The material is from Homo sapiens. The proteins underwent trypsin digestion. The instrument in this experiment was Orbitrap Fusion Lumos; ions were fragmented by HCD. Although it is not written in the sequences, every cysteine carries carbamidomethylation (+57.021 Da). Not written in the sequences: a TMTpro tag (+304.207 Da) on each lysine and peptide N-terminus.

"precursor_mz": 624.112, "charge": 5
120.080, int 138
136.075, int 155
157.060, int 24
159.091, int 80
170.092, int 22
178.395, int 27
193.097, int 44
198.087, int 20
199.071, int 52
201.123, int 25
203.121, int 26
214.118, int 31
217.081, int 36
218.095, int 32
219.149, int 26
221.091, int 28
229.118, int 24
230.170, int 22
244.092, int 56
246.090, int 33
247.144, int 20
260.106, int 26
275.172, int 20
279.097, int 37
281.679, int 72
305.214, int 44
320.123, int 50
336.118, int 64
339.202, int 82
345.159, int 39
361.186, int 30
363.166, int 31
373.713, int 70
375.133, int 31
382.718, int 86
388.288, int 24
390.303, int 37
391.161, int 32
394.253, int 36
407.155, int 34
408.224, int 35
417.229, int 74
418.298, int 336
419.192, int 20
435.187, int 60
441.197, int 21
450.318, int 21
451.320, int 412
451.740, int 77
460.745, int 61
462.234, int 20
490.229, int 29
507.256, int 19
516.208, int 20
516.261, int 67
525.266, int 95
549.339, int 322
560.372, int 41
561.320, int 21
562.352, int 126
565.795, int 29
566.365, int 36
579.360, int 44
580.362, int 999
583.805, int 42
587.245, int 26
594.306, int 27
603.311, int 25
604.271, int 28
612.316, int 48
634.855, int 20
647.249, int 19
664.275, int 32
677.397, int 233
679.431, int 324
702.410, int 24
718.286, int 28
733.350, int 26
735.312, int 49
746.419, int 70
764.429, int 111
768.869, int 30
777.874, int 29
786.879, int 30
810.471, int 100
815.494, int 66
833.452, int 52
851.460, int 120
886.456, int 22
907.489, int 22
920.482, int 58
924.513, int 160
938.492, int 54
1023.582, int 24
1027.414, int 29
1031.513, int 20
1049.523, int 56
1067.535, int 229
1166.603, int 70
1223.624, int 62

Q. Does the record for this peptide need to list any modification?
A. Modifications to report: none.

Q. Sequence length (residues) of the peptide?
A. It contains 23 residues.

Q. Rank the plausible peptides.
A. {"IMQSSSEVGYDAMAGDFVNMVEK": "99%"}

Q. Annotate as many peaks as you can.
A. 120.080: imm(F), 136.075: imm(Y), 193.097: internal GY-28, 199.071: internal SE-18, 201.123: internal EV-28, 214.118: internal VN, 217.081: internal SE, 218.095: internal NM-28, 219.149: internal FV-28, 221.091: internal GY, 229.118: internal EV, 244.092: internal AGD, 246.090: internal NM, 247.144: internal FV, 260.106: internal MQ, 279.097: internal YD, 281.679: y2-18^2, 305.214: intact tag, 320.123: internal GDF, 336.118: internal GYD, 345.159: internal VNM, 361.186: internal FVN, 375.133: internal MAGD, 390.303: a1, 391.161: internal AGDF, 407.155: internal GYDA, 418.298: b1, 419.192: internal GDFV, 435.187: internal VGYD, 451.320: y1, 549.339: b2, 562.352: y2-18, 580.362: y2, 677.397: b3, 679.431: y3, 746.419: b4-18, 764.429: b4, 810.471: y4, 833.452: b5-18, 851.460: b5, 907.489: y5-17, 920.482: b6-18, 924.513: y5, 938.492: b6, 1023.582: y6, 1049.523: b7-18, 1067.535: b7, 1166.603: b8, 1223.624: b9

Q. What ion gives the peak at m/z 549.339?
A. The peak at m/z 549.339 is the ion b2, which here means the first 2 residues (IM), charge 1+.